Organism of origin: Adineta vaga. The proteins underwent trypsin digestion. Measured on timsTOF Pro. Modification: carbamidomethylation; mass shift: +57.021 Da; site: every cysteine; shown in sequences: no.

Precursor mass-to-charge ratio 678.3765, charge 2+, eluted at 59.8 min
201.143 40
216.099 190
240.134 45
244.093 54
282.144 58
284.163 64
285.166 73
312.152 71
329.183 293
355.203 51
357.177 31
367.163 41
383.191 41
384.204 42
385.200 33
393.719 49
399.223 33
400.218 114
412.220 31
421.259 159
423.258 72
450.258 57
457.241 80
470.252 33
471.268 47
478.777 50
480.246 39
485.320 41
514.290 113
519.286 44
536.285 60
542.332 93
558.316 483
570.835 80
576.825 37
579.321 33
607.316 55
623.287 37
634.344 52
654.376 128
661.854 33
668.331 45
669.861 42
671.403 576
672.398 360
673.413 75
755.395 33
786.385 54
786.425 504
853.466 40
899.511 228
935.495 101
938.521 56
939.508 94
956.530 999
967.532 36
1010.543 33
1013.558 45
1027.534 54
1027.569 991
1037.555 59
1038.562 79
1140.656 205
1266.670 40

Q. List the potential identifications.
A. TNIAGLDIHFVR, confident, 99%

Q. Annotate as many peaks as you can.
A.
216.099: b2
312.152: b3-17
329.183: b3
357.177: int. AGLD
383.191: b4-17
384.204: int. HFV
385.200: y6-17^2+
393.719: y6^2+
399.223: int. GLDI
400.218: b4
421.259: y3
450.258: y7^2+
457.241: b5
470.252: y8-17^2+
478.777: y8^2+
514.290: y9^2+
558.316: y4
570.835: y10^2+
654.376: y5-17
668.331: b7-17
669.861: prec-17^2+
671.403: y5
786.425: y6
899.511: y7
935.495: b9
938.521: y8-18
939.508: y8-17
956.530: y8
1010.543: y9-17
1027.569: y9
1140.656: y10

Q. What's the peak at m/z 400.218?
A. The m/z 400.218 peak is b4, meaning the first 4 residues (TNIA), charge 1+.

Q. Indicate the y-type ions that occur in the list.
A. y3, y4, y5, y6, y7, y8, y9 and y10.

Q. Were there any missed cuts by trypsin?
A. Missed sites: 0.

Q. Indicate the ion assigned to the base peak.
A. m/z 956.530 is y8: the last 8 residues (GLDIHFVR), charge 1+.